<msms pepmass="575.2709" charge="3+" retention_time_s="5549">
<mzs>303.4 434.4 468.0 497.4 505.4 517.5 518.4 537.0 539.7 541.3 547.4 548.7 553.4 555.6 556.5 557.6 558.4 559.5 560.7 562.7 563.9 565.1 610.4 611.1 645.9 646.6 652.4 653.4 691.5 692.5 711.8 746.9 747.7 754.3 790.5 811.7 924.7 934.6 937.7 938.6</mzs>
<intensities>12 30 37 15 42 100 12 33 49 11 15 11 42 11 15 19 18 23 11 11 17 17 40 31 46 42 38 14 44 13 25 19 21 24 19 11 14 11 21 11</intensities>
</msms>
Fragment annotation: y3+ +AGR = 303.4 | y4+ +M = 434.4 | y5+ +A = 505.4 | y7+ +DA = 691.5 | y8+ +V = 790.5 | y11++ +PGQ = 537.0 | b4+ = 553.4 | b5+ +V = 652.4 | b8+ +PGQ = 934.6 | b8++ = 468.0 | b9++ +V = 517.5 | b11++ +DA = 610.4 | b12++ +A = 645.9 | b14++ +MA = 746.9 | b13++ or y14++ = 711.8 | b5+ iso1 = 653.4 | y7+ iso1 = 692.5
Putative peptide: DWH(cam)GVPGQVDAAMAGR (0.45); alternatively D(cam)WHGVPGQVDAAMAGR (0.15); alternatively (cam)-DWHGVPGQVDAAMAGR (0.10); alternatively other (0.30)
The doubt is over which residue is modified.

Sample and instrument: The sample analysed here came from Homo sapiens. The proteins were cleaved with trypsin. Fragment ions were generated by CID. Fragment m/z values are accurate only to about 0.5.